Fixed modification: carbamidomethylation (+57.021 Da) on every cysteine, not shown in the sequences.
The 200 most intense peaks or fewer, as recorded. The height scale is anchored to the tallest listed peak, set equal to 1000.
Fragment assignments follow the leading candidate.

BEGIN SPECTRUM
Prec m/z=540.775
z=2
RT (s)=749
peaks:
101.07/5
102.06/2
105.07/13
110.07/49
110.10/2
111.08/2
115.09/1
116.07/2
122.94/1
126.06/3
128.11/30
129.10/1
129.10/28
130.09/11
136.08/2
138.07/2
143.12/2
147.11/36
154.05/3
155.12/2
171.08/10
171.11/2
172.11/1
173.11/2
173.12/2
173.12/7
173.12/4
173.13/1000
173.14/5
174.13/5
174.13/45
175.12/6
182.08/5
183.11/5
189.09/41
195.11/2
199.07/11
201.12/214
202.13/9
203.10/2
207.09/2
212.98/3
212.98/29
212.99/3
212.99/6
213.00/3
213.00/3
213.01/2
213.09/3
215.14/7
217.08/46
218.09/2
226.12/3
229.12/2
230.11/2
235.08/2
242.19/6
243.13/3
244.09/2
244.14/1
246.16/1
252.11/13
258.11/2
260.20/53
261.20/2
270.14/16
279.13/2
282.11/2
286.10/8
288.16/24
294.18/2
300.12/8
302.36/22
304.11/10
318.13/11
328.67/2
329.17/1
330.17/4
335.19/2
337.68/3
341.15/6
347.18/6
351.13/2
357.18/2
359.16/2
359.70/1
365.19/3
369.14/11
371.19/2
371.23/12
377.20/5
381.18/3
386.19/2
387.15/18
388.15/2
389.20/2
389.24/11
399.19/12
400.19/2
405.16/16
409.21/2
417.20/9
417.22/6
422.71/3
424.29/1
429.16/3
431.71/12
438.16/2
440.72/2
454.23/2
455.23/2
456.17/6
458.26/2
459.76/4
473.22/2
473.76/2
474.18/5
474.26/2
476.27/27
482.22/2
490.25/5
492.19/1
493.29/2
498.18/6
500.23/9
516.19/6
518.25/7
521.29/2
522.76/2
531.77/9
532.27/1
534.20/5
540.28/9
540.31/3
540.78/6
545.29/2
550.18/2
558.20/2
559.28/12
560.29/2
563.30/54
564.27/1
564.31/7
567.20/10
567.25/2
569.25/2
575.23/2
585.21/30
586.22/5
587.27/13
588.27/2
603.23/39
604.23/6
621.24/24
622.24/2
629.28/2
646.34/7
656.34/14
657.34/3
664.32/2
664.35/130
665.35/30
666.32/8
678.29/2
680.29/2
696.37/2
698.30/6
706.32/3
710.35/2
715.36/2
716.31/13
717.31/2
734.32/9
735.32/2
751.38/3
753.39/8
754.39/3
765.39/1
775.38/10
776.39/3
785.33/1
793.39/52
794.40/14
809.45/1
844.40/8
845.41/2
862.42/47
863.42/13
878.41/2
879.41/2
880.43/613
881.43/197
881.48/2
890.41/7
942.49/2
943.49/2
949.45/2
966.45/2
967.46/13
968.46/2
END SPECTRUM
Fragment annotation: y1 +K = 147.11, y2 +I = 260.20, y3 +E = 389.24, y4 +S = 476.27, y5 +S = 563.30, y6 +T = 664.35, y7 +E = 793.39, y8 +S = 880.43, y8(2+) = 440.72, b2 +SI = 201.12, b3 +S = 288.16, b4 +E = 417.20, b5 +T = 518.25, y1-H2O = 129.10, y1-NH3 = 130.09, y2-H2O = 242.19, y3-H2O = 371.23, y4-H2O = 458.26, y5-H2O = 545.29, y6-H2O = 646.34, y7-H2O = 775.38, y8-H2O = 862.42, y8-H2O(2+) = 431.71, b2-H2O = 183.11, b3-H2O = 270.14, b4-H2O = 399.19, b5-H2O = 500.23, b6-H2O = 587.27, a2 = 173.13, a4 = 389.20, a5 = 490.25, precursor-H2O(2+) = 531.77, precursor(2+) = 540.78, int(TS-H2O) = 171.08, int(TS) = 189.09, int(SE-H2O) = 199.07, int(EI-CO) = 215.14, int(SE) = 217.08, int(EI) = 243.13, int(SSE-H2O) = 286.10, int(SET-H2O) = 300.12, int(SSE) = 304.11, int(SET) = 318.13, int(ISE) = 330.17, int(SETS) = 405.16, imm. E = 102.06, a2 13C = 174.13, b2 13C = 202.13, int(SE) 13C = 218.09, y2 13C = 261.20, b4-H2O 13C = 400.19, precursor-H2O(2+) 13C = 532.27, y5 13C = 564.31, b6-H2O 13C = 588.27, y6 13C = 665.35, y7-H2O 13C = 776.39, y7 13C = 794.40, y8-H2O 13C = 863.42, y8 13C = 881.43
Rank 1: SISETSSEIK
Probability: 99%
PTMs: none; Molecular formula: C44H77N11O20; Bonds covered: 8 of 9; Observed mass: 1079.535 Da; Order not fixed by the main ion series: S1-I2

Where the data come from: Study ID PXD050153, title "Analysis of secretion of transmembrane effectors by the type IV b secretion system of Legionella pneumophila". Sampled organism(s): Legionella pneumophila. Cleaved with trypsin. The instrument was Q Exactive, and the fragmentation method was HCD.